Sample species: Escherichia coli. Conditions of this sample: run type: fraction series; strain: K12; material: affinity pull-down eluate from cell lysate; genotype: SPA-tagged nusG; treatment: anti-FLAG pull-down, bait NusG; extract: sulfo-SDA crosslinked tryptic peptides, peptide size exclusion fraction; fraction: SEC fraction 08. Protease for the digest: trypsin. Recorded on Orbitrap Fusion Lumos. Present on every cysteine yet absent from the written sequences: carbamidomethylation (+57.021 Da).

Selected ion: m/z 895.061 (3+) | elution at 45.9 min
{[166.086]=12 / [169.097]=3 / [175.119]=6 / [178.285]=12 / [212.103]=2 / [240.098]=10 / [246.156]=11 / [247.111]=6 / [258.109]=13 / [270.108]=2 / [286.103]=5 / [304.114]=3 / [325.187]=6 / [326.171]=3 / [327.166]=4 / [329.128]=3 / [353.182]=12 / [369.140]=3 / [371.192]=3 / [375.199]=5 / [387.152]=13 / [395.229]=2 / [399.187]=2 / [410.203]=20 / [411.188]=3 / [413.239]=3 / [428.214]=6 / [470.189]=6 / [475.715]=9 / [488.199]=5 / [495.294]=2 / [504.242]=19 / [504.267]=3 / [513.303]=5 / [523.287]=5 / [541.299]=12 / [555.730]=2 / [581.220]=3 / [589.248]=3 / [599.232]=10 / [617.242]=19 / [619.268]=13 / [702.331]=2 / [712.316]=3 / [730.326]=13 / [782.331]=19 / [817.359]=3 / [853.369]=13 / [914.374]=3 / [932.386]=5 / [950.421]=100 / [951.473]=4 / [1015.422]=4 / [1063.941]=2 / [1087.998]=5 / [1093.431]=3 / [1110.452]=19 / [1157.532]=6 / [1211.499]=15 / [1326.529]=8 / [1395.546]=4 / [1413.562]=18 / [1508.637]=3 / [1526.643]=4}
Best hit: EQLGLPSSDTEISDTCPAYDEEAR - confident
Modifications: only the fixed ones | Chemical formula: C110H171N29O47S | Matched intensity: 77% | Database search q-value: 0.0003
Assigned peaks:
{[166.086]=12 (unassigned) / [169.097]=3 (int(PA)) / [175.119]=6 (y1) / [178.285]=12 (unassigned) / [212.103]=2 (unassigned) / [240.098]=10 (b2-H2O) / [246.156]=11 (y2) / [247.111]=6 (unassigned) / [258.109]=13 (b2) / [270.108]=2 (unassigned) / [286.103]=5 (int(SDT-H2O)) / [304.114]=3 (int(SDT)) / [325.187]=6 (unassigned) / [326.171]=3 (unassigned) / [327.166]=4 (unassigned) / [329.128]=3 (int(CPA)) / [353.182]=12 (b3-H2O) / [369.140]=3 (unassigned) / [371.192]=3 (b3) / [375.199]=5 (y3) / [387.152]=13 (int(PSSD)) / [395.229]=2 (unassigned) / [399.187]=2 (unassigned) / [410.203]=20 (b4-H2O) / [411.188]=3 (b4-NH3) / [413.239]=3 (unassigned) / [428.214]=6 (b4) / [470.189]=6 (unassigned) / [475.715]=9 (y8++) / [488.199]=5 (int(PSSDT)) / [495.294]=2 (unassigned) / [504.242]=19 (y4) / [504.267]=3 (unassigned) / [513.303]=5 (a5) / [523.287]=5 (b5-H2O) / [541.299]=12 (b5) / [555.730]=2 (y9++) / [581.220]=3 (unassigned) / [589.248]=3 (unassigned) / [599.232]=10 (unassigned) / [617.242]=19 (int(PSSDTE)) / [619.268]=13 (y5) / [702.331]=2 (unassigned) / [712.316]=3 (unassigned) / [730.326]=13 (unassigned) / [782.331]=19 (y6) / [817.359]=3 (unassigned) / [853.369]=13 (y7) / [914.374]=3 (unassigned) / [932.386]=5 (unassigned) / [950.421]=100 (y8) / [951.473]=4 (unassigned) / [1015.422]=4 (unassigned) / [1063.941]=2 (unassigned) / [1087.998]=5 (unassigned) / [1093.431]=3 (y9-NH3) / [1110.452]=19 (y9) / [1157.532]=6 (b11) / [1211.499]=15 (y10) / [1326.529]=8 (y11) / [1395.546]=4 (y12-H2O) / [1413.562]=18 (y12) / [1508.637]=3 (y13-H2O) / [1526.643]=4 (y13)}